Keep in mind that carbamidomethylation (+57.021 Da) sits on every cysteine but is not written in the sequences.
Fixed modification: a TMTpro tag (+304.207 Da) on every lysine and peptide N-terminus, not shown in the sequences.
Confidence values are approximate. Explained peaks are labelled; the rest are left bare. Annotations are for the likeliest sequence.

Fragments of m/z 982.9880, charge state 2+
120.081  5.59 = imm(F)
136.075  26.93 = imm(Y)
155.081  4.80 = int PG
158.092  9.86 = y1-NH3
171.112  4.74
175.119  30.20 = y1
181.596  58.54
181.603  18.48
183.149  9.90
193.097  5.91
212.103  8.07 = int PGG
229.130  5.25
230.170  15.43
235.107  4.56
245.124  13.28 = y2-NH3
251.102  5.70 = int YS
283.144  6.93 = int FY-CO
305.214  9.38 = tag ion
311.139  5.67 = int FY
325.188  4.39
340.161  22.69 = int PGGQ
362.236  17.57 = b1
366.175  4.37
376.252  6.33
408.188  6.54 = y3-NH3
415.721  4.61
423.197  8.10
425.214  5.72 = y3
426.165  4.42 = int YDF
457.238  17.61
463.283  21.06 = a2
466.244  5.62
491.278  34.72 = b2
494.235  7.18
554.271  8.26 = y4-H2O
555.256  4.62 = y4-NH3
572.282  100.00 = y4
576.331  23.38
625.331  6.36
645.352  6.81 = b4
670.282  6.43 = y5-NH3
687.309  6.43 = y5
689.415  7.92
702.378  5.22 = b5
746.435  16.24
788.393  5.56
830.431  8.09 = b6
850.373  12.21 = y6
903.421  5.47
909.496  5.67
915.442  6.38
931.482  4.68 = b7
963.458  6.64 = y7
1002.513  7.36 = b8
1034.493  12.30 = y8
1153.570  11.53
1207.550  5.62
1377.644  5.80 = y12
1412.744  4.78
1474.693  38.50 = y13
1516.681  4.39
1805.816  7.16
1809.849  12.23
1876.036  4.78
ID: GEPGGQTALYDFYSR, 99%
Modified residues: only the fixed ones; Calculated mass: 1963.9600 Da; Precursor mass error: +0.7 ppm; Source protein: Phenazine biosynthesis-like domain-containing protein 2 (Pbld2, Q9CXN7); Protein positions: 202-216; Species: Mus musculus; Measured neutral mass: 1963.961 Da; Order taken from the database: Y13-S14

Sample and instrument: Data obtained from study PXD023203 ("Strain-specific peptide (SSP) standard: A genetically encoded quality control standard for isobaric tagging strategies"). Sample species: Mus musculus. The proteins had been digested by trypsin. MS2 spectra: HCD, acquired on Orbitrap Eclipse.